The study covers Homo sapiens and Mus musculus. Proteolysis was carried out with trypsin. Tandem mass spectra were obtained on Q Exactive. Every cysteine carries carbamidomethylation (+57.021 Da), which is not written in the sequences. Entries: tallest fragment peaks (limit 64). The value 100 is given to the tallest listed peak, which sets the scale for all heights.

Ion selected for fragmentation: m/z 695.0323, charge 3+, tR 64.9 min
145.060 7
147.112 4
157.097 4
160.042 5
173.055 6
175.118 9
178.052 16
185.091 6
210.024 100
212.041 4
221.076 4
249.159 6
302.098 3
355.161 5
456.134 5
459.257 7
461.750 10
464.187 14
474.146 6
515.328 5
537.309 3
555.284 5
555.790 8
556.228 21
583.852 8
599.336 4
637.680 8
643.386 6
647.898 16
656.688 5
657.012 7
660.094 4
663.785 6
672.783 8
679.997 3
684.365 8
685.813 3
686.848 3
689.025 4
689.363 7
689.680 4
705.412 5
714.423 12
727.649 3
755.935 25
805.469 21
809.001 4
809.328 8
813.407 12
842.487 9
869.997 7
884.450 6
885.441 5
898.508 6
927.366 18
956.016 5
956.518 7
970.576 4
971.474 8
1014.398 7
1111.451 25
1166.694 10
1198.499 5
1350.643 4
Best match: DGN(+0.98)GEVTDKPVKQAQVQIR
Estimated probability: 99%
Chemical formula: C87H147N27O32
Monoisotopic mass: 2082.0705 Da
Intensity explained: 35%
Cleavages seen: 15 of 18
Organism: Homo sapiens
Neutral mass: 2082.075 Da
Assigned peaks: {"145.06": "a2", "173.06": "b2", "175.12": "y1", "302.10": "int. N(+0.98)GE", "456.13": "b5-H2O", "474.15": "b5", "515.33": "y4", "583.85": "y10++", "599.34": "y16+++", "637.68": "y17+++", "643.39": "y5", "647.90": "y11++", "656.69": "y18+++", "689.03": "precursor-H2O+++", "689.36": "precursor-H2O+++ isotope", "705.41": "y12++", "714.42": "y6", "755.94": "y13++", "805.47": "y14++", "842.49": "y7", "870.00": "y15++", "898.51": "y16++", "956.02": "y17++", "956.52": "y17++ isotope", "970.58": "y8", "1166.69": "y10"}